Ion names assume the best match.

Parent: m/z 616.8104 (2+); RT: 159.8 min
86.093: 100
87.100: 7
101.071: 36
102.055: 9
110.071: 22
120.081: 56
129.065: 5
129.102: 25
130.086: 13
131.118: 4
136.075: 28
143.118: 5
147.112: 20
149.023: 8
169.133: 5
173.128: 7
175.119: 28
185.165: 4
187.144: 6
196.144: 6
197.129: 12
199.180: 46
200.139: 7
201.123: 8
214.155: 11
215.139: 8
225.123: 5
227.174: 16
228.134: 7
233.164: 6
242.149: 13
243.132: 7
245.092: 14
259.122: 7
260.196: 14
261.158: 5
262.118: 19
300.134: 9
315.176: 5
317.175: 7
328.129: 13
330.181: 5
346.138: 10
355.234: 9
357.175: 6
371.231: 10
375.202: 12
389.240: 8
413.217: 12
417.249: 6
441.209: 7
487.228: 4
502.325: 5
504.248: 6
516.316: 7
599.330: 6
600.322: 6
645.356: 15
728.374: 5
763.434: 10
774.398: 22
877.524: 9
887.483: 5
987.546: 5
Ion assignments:
m/z 102.055: immonium E
m/z 120.081: immonium F
m/z 175.119: y1+
m/z 245.092: b2+
m/z 328.129: b3-H2O+
m/z 346.138: b3+
m/z 417.249: y3+
m/z 441.209: b4-H2O+
m/z 516.316: y4+
m/z 645.356: y5+
m/z 774.398: y6+
m/z 887.483: y7+
Match: FN(-17.03)TLEEVIER
Certainty: 55%
Other contenders: nothing close

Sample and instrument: Source organism: Schistosoma mansoni. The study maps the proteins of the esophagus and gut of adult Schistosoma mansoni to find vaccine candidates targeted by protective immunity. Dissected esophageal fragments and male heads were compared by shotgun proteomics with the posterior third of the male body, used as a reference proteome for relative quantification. Conditions of this sample: material: male posterior third (back end); time: adult, 45 days after mouse infection; sex: male. Digestion was done with trypsin.